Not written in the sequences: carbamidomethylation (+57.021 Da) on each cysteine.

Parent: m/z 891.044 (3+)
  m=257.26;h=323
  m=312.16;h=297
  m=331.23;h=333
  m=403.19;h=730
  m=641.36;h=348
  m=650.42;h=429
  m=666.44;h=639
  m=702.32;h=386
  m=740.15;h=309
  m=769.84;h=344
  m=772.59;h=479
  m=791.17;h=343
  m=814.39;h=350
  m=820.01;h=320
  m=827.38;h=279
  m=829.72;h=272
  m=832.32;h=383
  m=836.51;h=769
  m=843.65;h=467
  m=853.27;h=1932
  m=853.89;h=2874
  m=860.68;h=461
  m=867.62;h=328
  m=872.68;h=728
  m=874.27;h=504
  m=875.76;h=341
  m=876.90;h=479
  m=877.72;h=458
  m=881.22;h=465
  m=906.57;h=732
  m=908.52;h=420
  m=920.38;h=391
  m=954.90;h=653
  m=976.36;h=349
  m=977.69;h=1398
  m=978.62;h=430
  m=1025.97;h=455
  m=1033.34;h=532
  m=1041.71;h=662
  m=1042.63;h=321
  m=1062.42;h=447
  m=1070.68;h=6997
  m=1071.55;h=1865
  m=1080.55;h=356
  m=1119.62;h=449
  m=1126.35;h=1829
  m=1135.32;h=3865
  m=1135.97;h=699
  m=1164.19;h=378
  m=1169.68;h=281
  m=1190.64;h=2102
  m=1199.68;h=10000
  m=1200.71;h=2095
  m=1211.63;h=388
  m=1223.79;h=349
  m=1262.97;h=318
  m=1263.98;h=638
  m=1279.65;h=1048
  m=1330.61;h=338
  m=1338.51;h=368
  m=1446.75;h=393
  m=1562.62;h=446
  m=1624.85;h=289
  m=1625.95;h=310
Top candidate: LCEEGENSFQFSYEDDMSIKDK
Certainty: 99%
Modifications: only the fixed ones
Elemental formula: C113H167N27O44S2
Cleavages seen: 11 of 21
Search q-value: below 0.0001
Stretches of unproven order: G5-E6, F9-F11, S12-Y13, E14-D15, D16-D21
Ions assigned: 1199.68 = y20^2+, 1070.68 = y18^2+, 1135.32 = y19^2+, 1190.64 = y20-18^2+, 853.27 = y21^3+, 1126.35 = y19-18^2+ or y19-17^2+, 977.69 = y16^2+, 1279.65 = y21^2+, 836.51 = y7, 403.19 = b3, 876.90 = y14^2+, 920.38 = y15^2+, 832.32 = b7, 1080.55 = y9, 814.39 = b7-18, 1330.61 = y11, 1262.97 = b21^2+

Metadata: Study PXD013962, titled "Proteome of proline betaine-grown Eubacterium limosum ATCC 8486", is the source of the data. Species: Eubacterium limosum. Sample details: strain: ATCC 8486; material: cells; medium: defined medium with 50 mM proline betaine; treatment: growth substrate proline betaine. Enzyme: trypsin. The mass spectrometer was Orbitrap Fusion. Fragment tolerance: 0.5 m/z.